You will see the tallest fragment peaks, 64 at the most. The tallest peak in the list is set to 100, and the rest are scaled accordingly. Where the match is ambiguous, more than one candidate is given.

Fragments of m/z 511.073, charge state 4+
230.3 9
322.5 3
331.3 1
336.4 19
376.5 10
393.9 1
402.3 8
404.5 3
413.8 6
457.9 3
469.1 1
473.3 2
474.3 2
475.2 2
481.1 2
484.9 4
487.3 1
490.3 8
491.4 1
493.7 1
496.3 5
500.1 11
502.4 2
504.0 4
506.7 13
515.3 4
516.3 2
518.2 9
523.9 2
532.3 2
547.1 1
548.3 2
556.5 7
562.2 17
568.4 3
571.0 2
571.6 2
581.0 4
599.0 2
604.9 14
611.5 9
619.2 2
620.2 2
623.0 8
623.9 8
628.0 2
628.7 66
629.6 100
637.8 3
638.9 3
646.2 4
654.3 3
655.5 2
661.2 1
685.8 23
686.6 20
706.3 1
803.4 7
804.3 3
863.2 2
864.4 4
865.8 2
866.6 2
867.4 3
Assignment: [TMT6plex]-TALRPLK[TMT6plex]PSENK[TMT6plex] - confident, 99%
Modified residues: a TMT 6/10/11-plex tag on the N-terminus, a TMT 6/10/11-plex tag on K7 and a TMT 6/10/11-plex tag on K12
Matched intensity: 36%
Bonds covered: 7 of 11
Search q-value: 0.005
Precursor neutral mass: 2040.263 Da
Order not fixed by the main ion series: T1-L3, P5-L6, P8-S9
Interpreted peaks: 376.5 (y1) | 490.3 (y2) | 619.2 (y3) | 803.4 (y5) | 581.0 (y6^2+) | 685.8 (y8^2+) | 515.3 (b3) | 336.4 (b4^2+) | 518.2 (b10^3+) | 628.7 (y7-18^2+) | 506.7 (parent-18^4+) | 491.4 (y2 13C) | 516.3 (b3 13C) | 804.3 (y5 13C)

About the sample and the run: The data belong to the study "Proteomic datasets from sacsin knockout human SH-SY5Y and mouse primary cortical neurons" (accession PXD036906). Taxonomy: Mus musculus. Protease: trypsin. Note that fragmentation was by CID. The fragment scans are low resolution (about ±0.5 m/z).